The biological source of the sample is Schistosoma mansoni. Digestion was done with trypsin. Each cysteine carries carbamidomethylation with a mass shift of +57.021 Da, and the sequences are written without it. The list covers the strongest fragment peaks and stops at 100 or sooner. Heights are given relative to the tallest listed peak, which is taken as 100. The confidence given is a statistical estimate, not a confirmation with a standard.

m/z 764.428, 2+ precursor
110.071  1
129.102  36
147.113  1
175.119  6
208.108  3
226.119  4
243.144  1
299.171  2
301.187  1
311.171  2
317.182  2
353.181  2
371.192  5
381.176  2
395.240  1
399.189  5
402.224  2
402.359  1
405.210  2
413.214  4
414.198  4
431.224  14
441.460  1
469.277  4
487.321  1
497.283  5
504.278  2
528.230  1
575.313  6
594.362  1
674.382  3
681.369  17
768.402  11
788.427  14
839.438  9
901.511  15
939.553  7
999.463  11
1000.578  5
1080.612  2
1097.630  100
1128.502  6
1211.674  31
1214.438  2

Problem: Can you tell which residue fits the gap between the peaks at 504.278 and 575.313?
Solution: Here the gap is 71.035, a match for alanine (A) with its residue mass of 71.037.

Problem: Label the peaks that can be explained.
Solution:
175.119 y1 +R
405.210 y3 +TE
504.278 y4 +V
575.313 y5 +A
674.382 y6 +V
788.427 y7 +N
901.511 y8 +I
1000.578 y9 +V
1097.630 y10 +P
1211.674 y11 +N
317.182 b3 +STK
431.224 b4 +N
1080.612 y10-NH3
299.171 b3-H2O
413.214 b4-H2O
414.198 b4-NH3
243.144 KN internal
311.171 NPV internal
594.362 PVINVA internal

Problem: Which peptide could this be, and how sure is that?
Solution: STKNPVINVAVTER (confidence 0.99)

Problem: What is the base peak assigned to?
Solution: Assignment for m/z 1097.630: y10, i.e. the last 10 residues (PVINVAVTER), charge 1+.